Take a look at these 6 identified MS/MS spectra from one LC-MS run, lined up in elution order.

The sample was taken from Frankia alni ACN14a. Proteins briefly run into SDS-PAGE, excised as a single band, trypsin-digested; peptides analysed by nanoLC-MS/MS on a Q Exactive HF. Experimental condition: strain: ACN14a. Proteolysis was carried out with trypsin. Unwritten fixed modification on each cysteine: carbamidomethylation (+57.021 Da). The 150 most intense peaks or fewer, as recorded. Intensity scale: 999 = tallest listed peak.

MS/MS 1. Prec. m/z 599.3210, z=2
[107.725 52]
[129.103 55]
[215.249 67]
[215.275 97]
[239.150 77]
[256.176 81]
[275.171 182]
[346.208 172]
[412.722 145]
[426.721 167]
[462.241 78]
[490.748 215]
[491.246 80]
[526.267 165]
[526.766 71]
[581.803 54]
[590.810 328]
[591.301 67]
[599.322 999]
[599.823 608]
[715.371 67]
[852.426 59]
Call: VRHHANHAGAK
Probability correct: 99%
Other possibilities: none in contention
PTMs: none
Share of listed intensity explained: 88%
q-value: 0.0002
Observed mass: 1196.627 Da
Fragment ions:
275.171  y3
346.208  y4
256.176  b2
715.371  b6
852.426  b7
426.721  b7²⁺
462.241  b8²⁺
490.748  b9²⁺
526.267  b10²⁺
129.103  y1-H2O
239.150  b2-NH3
590.810  precursor-NH3²⁺
599.322  precursor²⁺
491.246  b9²⁺ isotope
526.766  b10²⁺ isotope
599.823  precursor²⁺ isotope

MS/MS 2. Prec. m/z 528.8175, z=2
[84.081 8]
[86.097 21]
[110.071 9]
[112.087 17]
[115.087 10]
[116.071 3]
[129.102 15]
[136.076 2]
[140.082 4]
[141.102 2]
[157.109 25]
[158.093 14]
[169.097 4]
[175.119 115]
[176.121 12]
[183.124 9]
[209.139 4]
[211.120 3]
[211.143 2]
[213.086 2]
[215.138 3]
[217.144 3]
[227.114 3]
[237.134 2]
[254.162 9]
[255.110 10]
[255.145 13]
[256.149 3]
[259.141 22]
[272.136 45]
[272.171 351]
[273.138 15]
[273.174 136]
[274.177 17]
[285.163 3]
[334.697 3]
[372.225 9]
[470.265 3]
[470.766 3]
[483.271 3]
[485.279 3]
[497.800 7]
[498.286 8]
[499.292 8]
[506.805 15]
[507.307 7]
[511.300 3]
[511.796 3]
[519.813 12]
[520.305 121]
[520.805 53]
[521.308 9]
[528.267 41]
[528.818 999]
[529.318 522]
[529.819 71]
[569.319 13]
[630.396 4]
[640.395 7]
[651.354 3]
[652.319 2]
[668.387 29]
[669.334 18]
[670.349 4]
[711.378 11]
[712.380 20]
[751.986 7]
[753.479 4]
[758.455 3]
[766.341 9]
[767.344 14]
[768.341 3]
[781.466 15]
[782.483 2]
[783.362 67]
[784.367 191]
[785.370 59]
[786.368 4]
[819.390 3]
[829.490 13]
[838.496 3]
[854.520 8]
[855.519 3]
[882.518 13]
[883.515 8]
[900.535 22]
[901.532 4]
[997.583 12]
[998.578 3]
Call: RAAQAAVLTR
Probability correct: 99%
Other possibilities: none in contention
PTMs: none
Share of listed intensity explained: 64%
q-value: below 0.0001
Observed mass: 1055.620 Da
Fragment ions:
175.119  y1
630.396  y6
758.455  y7
829.490  y8
900.535  y9
498.286  b5
569.319  b6
285.163  b6²⁺
668.387  b7
334.697  b7²⁺
781.466  b8
882.518  b9
157.109  y1-H2O
158.093  y1-NH3
259.141  y2-NH3
372.225  y3-NH3
211.120  b2-NH3
651.354  b7-NH3
640.395  a7
753.479  a8
854.520  a9
519.813  precursor-H2O²⁺
520.305  precursor-NH3²⁺
528.818  precursor²⁺
86.097  immonium L/I
112.087  immonium R-NH3
176.121  y1 isotope
520.805  precursor-NH3²⁺ isotope
521.308  precursor-NH3²⁺ 2nd isotope
529.318  precursor²⁺ isotope
529.819  precursor²⁺ 2nd isotope
855.519  a9 isotope
883.515  b9 isotope
901.532  y9 isotope

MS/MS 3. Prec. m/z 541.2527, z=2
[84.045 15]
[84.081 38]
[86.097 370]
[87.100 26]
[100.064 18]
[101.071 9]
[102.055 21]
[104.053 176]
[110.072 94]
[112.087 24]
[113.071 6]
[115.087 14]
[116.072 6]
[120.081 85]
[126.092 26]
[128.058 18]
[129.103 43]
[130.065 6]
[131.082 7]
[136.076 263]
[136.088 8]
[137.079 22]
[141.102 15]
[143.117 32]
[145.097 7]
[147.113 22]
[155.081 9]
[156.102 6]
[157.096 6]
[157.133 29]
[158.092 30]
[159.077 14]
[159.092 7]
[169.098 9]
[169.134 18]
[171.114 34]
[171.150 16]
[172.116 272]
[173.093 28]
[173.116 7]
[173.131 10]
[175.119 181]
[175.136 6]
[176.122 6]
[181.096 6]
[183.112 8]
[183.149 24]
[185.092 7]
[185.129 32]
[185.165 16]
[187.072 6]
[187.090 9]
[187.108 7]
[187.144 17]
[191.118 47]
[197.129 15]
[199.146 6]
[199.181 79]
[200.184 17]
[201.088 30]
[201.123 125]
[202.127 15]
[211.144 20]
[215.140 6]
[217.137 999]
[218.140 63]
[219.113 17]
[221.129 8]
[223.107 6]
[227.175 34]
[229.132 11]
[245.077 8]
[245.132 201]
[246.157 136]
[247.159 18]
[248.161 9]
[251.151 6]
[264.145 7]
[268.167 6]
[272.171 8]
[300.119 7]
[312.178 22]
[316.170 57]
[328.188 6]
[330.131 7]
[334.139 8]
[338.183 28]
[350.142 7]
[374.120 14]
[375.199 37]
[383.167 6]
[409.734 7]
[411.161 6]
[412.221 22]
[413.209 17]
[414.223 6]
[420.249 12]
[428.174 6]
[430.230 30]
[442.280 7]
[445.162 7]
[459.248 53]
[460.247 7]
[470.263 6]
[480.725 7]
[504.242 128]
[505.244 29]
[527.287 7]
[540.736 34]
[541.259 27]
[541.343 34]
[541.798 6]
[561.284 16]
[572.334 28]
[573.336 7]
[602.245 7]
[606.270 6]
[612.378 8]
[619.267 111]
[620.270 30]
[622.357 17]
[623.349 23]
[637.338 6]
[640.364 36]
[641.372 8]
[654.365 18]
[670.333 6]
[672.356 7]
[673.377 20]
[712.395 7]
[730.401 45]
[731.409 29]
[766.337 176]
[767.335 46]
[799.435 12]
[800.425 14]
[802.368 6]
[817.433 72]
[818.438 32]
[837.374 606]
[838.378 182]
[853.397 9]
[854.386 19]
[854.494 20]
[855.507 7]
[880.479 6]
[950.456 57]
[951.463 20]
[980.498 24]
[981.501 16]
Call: MIAFDEEAR
Probability correct: 99%
Other possibilities: none in contention
PTMs: none
Share of listed intensity explained: 63%
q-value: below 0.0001
Observed mass: 1080.491 Da
Fragment ions:
175.119  y1
246.157  y2
375.199  y3
504.242  y4
619.267  y5
766.337  y6
837.374  y7
950.456  y8
245.132  b2
316.170  b3
158.092  y1-NH3
229.132  y2-NH3
602.245  y5-NH3
217.137  a2
157.133  int. IA-CO
173.093  int. EA-CO
185.129  int. IA
191.118  int. AF-CO
201.088  int. EA
219.113  int. AF
245.077  int. DE
330.131  int. EEA
334.139  int. AFD
374.120  int. DEE
84.045  immonium E-H2O
86.097  immonium L/I
102.055  immonium E
104.053  immonium M
112.087  immonium R-NH3
120.081  immonium F
87.100  immonium L/I isotope
176.122  y1 isotope
218.140  a2 isotope
247.159  y2 isotope
505.244  y4 isotope
620.270  y5 isotope
767.335  y6 isotope
838.378  y7 isotope
951.463  y8 isotope

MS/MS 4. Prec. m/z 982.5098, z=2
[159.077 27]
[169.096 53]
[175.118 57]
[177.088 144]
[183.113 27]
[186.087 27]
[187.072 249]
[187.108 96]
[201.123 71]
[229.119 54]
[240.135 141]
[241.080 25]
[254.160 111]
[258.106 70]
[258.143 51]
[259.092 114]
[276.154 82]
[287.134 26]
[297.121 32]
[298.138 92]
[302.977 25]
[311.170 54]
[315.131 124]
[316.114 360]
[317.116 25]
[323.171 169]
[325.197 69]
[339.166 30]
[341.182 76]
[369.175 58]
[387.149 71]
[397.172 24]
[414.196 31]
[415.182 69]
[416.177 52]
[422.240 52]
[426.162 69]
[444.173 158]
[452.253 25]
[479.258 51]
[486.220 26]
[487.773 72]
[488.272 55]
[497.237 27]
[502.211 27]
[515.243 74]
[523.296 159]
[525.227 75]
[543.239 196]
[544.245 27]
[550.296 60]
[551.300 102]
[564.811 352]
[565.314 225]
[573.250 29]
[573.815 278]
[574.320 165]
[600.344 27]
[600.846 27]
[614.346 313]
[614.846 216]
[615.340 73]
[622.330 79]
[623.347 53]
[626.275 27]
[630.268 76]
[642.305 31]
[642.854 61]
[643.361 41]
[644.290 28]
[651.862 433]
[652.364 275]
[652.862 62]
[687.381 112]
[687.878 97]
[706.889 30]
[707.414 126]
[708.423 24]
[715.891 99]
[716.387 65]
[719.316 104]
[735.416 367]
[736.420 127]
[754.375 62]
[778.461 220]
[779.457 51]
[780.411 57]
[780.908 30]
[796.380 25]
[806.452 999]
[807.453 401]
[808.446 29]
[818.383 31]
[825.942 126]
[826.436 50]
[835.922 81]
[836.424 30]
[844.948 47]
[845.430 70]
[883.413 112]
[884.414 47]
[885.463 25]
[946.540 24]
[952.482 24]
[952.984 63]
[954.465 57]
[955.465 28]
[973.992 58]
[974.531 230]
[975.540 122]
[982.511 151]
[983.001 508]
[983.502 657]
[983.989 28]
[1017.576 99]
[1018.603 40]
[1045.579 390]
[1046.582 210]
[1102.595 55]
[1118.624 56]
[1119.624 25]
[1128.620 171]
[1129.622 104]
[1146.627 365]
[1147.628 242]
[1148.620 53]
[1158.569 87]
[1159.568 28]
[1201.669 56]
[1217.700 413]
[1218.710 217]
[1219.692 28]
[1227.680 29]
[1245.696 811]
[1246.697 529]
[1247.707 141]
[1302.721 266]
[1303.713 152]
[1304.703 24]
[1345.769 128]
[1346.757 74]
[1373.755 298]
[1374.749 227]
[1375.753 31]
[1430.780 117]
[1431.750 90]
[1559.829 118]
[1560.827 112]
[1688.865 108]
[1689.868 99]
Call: RPAPEAIAPAATVGAGEEVSA
Probability correct: 99%
Other possibilities: none in contention
PTMs: none
Share of listed intensity explained: 77%
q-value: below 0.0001
Observed mass: 1963.005 Da
Fragment ions:
177.088  y2
276.154  y3
719.316  y8
818.383  y9
1158.569  y13
254.160  b2
325.197  b3
551.300  b5
622.330  b6
735.416  b7
806.452  b8
974.531  b10
487.773  b10²⁺
1045.579  b11
523.296  b11²⁺
1146.627  b12
573.815  b12²⁺
1245.696  b13
623.347  b13²⁺
1302.721  b14
651.862  b14²⁺
1373.755  b15
687.381  b15²⁺
1430.780  b16
715.891  b16²⁺
1559.829  b17
780.411  b17²⁺
1688.865  b18
844.948  b18²⁺
159.077  y2-H2O
258.143  y3-H2O
573.250  y6-H2O
644.290  y7-H2O
479.258  b10-NH3²⁺
1128.620  b12-H2O
564.811  b12-H2O²⁺
1227.680  b13-H2O
614.346  b13-H2O²⁺
642.854  b14-H2O²⁺
706.889  b16-H2O²⁺
835.922  b18-H2O²⁺
885.463  b19-H2O²⁺
778.461  a8
946.540  a10
1217.700  a13
973.992  precursor-NH3²⁺
982.511  precursor²⁺
169.096  int. PA
183.113  int. TV-H2O
186.087  int. GAG
187.072  int. GE
187.108  int. VS
201.123  int. TV
229.119  int. EV
240.135  int. APA
241.080  int. EE-H2O
258.106  int. AGE
259.092  int. EE
298.138  int. APE
311.170  int. APAA
315.131  int. GAGE
316.114  int. GEE
341.182  int. PAAT
369.175  int. APEA
387.149  int. AGEE
415.182  int. GEEV
317.116  int. GEE isotope
488.272  b10²⁺ isotope
565.314  b12-H2O²⁺ isotope
574.320  b12²⁺ isotope
614.846  b13-H2O²⁺ isotope
643.361  b14-H2O²⁺ isotope
652.364  b14²⁺ isotope
652.862  b14²⁺ 2nd isotope
687.878  b15²⁺ isotope
716.387  b16²⁺ isotope
736.420  b7 isotope
780.908  b17²⁺ isotope
807.453  b8 isotope
836.424  b18-H2O²⁺ isotope
975.540  b10 isotope
1046.582  b11 isotope
1129.622  b12-H2O isotope
1147.628  b12 isotope
1159.568  y13 isotope
1218.710  a13 isotope
1246.697  b13 isotope
1247.707  b13 2nd isotope
1303.713  b14 isotope
1374.749  b15 isotope
1375.753  b15 2nd isotope
1560.827  b17 isotope
1689.868  b18 isotope

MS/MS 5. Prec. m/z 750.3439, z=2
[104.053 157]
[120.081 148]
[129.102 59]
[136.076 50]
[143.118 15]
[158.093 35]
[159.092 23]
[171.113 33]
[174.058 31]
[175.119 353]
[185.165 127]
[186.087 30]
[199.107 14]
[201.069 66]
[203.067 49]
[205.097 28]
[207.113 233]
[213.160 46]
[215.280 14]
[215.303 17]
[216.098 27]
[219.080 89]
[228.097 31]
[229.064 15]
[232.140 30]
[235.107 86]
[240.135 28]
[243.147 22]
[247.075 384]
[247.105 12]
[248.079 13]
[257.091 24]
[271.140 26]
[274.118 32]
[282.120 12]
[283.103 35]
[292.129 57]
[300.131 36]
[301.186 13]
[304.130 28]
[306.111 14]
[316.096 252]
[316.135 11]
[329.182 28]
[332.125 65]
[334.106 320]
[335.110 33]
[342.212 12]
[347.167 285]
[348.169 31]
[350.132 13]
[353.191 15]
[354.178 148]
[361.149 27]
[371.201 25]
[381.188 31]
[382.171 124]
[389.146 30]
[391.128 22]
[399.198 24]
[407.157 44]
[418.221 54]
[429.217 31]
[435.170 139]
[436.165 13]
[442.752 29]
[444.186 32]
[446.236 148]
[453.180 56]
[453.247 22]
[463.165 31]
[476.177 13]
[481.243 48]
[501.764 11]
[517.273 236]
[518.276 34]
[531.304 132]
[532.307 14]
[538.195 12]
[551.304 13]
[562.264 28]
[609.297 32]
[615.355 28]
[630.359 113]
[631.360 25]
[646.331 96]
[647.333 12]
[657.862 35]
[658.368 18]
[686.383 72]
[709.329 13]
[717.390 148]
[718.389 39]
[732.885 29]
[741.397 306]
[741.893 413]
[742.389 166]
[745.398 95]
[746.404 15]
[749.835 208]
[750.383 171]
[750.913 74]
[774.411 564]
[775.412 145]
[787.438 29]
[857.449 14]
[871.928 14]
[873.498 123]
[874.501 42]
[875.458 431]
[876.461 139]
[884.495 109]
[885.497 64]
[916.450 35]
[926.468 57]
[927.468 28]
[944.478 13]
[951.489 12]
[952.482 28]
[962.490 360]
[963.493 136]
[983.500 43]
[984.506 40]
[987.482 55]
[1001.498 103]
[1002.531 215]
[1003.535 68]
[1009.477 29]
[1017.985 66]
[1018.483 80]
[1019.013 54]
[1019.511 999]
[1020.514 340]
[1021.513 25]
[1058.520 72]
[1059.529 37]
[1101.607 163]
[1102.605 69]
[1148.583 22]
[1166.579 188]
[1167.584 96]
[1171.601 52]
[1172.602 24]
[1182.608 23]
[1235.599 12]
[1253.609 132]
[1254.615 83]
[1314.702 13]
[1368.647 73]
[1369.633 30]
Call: MDSFGSTGSLAVGDR
Probability correct: 99%
Other possibilities: none in contention
PTMs: none
Share of listed intensity explained: 58%
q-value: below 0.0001
Observed mass: 1498.673 Da
Fragment ions:
175.119  y1
347.167  y3
446.236  y4
517.273  y5
630.359  y6
717.390  y7
774.411  y8
875.458  y9
962.490  y10
1019.511  y11
1166.579  y12
1253.609  y13
1368.647  y14
247.075  b2
334.106  b3
538.195  b5
158.093  y1-NH3
857.449  y9-H2O
944.478  y10-H2O
1001.498  y11-H2O
1235.599  y13-H2O
229.064  b2-H2O
316.096  b3-H2O
463.165  b4-H2O
219.080  a2
306.111  a3
143.118  int. AV-CO
171.113  int. AV
203.067  int. DS
205.097  int. FG
207.113  int. SF-CO
235.107  int. SF
274.118  int. SFG-H2O
292.129  int. SFG
329.182  int. GSLA
332.125  int. DSF-H2O
350.132  int. DSF
407.157  int. DSFG
104.053  immonium M
120.081  immonium F
248.079  b2 isotope
335.110  b3 isotope
348.169  y3 isotope
518.276  y5 isotope
631.360  y6 isotope
718.389  y7 isotope
775.412  y8 isotope
876.461  y9 isotope
963.493  y10 isotope
1020.514  y11 isotope
1021.513  y11 2nd isotope
1167.584  y12 isotope
1254.615  y13 isotope

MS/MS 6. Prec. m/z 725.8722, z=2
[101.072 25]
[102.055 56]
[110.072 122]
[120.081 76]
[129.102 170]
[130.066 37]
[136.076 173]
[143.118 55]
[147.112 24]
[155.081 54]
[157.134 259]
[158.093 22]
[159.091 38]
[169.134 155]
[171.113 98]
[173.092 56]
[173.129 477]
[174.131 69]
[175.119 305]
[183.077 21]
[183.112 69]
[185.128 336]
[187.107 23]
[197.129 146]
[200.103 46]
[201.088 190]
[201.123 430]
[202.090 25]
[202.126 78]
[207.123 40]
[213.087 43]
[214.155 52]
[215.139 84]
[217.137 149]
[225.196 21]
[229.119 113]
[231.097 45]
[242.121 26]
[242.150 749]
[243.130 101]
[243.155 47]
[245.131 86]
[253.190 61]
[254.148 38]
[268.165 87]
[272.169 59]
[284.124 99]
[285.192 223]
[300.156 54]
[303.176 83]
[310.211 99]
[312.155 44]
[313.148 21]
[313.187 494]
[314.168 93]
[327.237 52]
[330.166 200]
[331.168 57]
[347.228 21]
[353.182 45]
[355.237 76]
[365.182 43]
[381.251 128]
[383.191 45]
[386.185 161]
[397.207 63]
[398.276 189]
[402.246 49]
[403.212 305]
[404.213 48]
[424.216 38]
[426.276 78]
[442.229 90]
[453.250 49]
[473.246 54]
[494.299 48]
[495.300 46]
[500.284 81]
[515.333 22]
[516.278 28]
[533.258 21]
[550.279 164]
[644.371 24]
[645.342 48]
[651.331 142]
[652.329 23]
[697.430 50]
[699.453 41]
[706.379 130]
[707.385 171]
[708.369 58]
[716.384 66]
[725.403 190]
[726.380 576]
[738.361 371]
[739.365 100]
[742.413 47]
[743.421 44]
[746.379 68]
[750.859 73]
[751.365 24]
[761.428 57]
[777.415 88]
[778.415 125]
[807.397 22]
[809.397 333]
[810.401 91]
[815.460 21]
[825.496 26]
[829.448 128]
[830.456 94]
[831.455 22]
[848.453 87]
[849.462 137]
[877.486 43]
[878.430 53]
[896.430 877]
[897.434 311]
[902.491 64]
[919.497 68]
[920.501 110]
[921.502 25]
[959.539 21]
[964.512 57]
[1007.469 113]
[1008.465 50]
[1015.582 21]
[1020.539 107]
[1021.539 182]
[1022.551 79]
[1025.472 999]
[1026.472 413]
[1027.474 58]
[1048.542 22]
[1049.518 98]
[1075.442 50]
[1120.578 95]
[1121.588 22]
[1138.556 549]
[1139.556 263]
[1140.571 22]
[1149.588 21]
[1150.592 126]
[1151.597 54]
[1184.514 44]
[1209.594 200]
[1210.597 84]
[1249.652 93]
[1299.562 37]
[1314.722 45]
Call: AGLALESASTFPMR
Probability correct: 99%
Other possibilities: none in contention
PTMs: none
Share of listed intensity explained: 50%
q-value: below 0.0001
Observed mass: 1449.730 Da
Fragment ions:
175.119  y1
403.212  y3
550.279  y4
651.331  y5
738.361  y6
809.397  y7
896.430  y8
1025.472  y9
1138.556  y10
1209.594  y11
242.150  b3
313.187  b4
426.276  b5
158.093  y1-NH3
386.185  y3-NH3
533.258  y4-NH3
1007.469  y9-H2O
101.072  a2
214.155  a3
285.192  a4
398.276  a5
143.118  int. GL-CO
157.134  int. LA-CO
171.113  int. GL
185.128  int. LA
355.237  int. GLAL
102.055  immonium E
120.081  immonium F
243.155  b3 isotope
404.213  y3 isotope
652.329  y5 isotope
739.365  y6 isotope
810.401  y7 isotope
897.434  y8 isotope
1008.465  y9-H2O isotope
1026.472  y9 isotope
1027.474  y9 2nd isotope
1139.556  y10 isotope
1210.597  y11 isotope
Looks chimeric with: TVEVGSVAPDFSLK/2 at m/z 724.89, with y1 147.112, b2 201.123, b3 330.166, y3 347.228, y4 494.299, y6 706.379, y7 777.415, y10 1020.539